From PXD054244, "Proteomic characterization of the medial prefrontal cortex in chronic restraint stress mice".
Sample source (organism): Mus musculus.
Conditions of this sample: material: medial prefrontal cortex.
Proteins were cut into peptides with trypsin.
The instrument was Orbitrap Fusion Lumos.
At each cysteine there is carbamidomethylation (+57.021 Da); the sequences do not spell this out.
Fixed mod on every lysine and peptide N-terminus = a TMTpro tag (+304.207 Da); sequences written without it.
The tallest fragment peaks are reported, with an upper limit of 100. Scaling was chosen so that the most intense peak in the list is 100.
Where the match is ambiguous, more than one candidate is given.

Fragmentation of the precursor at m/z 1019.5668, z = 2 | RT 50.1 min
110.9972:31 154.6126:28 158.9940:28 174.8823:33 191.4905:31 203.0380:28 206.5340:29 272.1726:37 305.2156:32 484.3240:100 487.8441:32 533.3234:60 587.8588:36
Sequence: LDWGNEHLGLDLVPR
Posterior probability: 60%
Runners-up: none
Peak assignments:
272.1726 y2
305.2156 intact tag
484.3240 y4
533.3234 b2